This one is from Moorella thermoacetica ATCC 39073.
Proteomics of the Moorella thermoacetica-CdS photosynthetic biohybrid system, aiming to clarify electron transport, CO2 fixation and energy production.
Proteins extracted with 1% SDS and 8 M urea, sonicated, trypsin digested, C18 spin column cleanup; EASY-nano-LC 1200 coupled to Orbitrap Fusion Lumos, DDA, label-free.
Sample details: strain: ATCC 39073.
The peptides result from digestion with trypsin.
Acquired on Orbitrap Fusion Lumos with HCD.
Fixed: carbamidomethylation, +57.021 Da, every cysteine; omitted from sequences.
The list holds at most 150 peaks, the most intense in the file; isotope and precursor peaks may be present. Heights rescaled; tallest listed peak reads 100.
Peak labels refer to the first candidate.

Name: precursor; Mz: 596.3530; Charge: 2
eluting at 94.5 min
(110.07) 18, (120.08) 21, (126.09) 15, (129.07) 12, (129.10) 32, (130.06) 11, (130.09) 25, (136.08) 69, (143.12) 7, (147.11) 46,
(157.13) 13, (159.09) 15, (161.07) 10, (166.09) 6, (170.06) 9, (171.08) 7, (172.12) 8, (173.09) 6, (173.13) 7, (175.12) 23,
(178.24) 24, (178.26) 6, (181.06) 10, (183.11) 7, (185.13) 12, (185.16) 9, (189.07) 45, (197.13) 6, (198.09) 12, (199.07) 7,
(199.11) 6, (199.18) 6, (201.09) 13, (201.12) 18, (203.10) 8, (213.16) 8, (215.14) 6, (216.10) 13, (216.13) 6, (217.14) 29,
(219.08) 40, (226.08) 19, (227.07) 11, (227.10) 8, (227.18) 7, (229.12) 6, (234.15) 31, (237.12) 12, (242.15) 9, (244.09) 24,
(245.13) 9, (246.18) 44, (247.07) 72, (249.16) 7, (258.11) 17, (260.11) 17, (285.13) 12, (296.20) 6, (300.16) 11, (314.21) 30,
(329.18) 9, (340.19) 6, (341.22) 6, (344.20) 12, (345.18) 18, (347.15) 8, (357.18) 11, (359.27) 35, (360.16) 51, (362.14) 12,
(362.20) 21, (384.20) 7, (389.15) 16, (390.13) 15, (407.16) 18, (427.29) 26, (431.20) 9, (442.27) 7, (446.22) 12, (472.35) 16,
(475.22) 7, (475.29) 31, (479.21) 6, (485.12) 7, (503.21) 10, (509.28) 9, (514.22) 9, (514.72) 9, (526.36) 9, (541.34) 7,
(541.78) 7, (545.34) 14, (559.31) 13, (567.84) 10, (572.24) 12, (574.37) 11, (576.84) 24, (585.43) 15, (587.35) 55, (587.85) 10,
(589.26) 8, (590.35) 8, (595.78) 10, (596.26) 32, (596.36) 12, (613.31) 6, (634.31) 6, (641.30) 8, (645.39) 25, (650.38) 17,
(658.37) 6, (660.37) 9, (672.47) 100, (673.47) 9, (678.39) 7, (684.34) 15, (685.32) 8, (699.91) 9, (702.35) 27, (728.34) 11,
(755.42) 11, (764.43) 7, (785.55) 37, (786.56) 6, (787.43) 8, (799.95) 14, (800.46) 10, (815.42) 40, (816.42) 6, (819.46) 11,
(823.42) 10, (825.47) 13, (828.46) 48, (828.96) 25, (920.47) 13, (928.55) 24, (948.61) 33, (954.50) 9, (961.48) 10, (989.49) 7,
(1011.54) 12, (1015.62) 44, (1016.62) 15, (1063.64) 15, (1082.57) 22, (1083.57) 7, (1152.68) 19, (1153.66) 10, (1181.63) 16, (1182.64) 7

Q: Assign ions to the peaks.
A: 129.10 -> y1-18; 130.09 -> y1-17; 136.08 -> immonium Y; 147.11 -> y1; 216.10 -> a2; 226.08 -> b2-18; 227.07 -> b2-17; 244.09 -> b2; 246.18 -> y2; 296.20 -> internal-LSL-18; 314.21 -> internal-LSL; 359.27 -> y3; 389.15 -> b3-18; 390.13 -> b3-17; 407.16 -> b3; 427.29 -> internal-LSLI; 472.35 -> y4; 503.21 -> b4-17; 585.43 -> y5; 587.35 -> prec-18^2; 587.85 -> prec-18^2 M+1; 589.26 -> b5-18; 672.47 -> y6; 673.47 -> y6 M+1; 702.35 -> b6-18; 785.55 -> y7; 786.56 -> y7 M+1; 815.42 -> b7-18; 948.61 -> y8; 1063.64 -> y9

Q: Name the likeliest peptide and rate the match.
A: QDYLSLIIVK
Posterior probability: 0.99

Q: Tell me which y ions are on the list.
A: y1, y2, y3, y4, y5, y6, y7, y8 and y9.

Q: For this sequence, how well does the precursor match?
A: The expected m/z is 596.3528, making the error +0.3 ppm.

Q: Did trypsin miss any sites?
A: No site was missed.

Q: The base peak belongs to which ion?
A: The ion at m/z 672.47 is y6, corresponding to the last 6 residues (SLIIVK), charge 1+.